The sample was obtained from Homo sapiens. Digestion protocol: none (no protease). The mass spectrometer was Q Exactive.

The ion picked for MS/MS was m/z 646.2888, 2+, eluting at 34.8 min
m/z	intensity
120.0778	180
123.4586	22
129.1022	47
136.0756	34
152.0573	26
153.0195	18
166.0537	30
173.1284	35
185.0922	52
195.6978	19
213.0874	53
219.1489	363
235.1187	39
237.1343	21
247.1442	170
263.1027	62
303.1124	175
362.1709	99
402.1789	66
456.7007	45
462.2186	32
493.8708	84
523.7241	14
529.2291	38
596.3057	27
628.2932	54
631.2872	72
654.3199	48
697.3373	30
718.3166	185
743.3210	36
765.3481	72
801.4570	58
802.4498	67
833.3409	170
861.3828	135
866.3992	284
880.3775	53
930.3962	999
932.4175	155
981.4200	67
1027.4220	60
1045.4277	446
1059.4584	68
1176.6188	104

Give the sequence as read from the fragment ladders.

Taking the precursor at m/z 646.2888 with its charge of 2+, we get a neutral mass of 1290.563 Da.

Start at 19.018 (water plus a proton) and follow the y series from the C-terminus:
y1 166.0537: +147.0359 = M(+15.99)
y2 303.1124: +137.0587 = H
y3 402.1789: +99.0665 = V
y5 631.2872: +229.1083 = possibly Q + T (order not shown)
y6 718.3166: +87.0294 = S
y7 833.3409: +115.0243 = D
y8 930.3962: +97.0553 = P
y9 1045.4277: +115.0315 = D
Subtracting the last y ion from MH+: 246.14 = possibly F + V (order not shown)

b ladder, starting at 1.007 for a proton, read from the N-terminus:
b2 247.1442: +246.1369 = possibly F + V (order not shown)
b3 362.1709: +115.0267 = D

Reading, N- to C-terminus: <246.1369>DPDS<229.1083>VHM[Oxidation] (unresolved stretches are given as masses).

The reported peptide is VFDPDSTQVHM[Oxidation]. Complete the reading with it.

246.1369 Da is VF, whose residues add up to 246.137.
229.1083 Da is TQ, whose residues add up to 229.106.
The peptide's calculated mass is 1290.555 Da.

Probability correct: 99%
Assigned peaks: 166.0537 is y1+, 303.1124 is y2+, 402.1789 is y3+, 631.2872 is y5+, 718.3166 is y6+, 833.3409 is y7+, 930.3962 is y8+, 1045.4277 is y9+, 247.1442 is b2+, 362.1709 is b3+, 654.3199 is y6-CH4SO+, 866.3992 is y8-CH4SO+, 456.7007 is y8-H2O++, 1027.4220 is y9-H2O+, 219.1489 is a2+, 185.0922 is internal DP-CO, 213.0874 is internal DP, 237.1343 is internal VH, 263.1027 is internal FD, 529.2291 is internal PDSTQ, 628.2932 is internal PDSTQV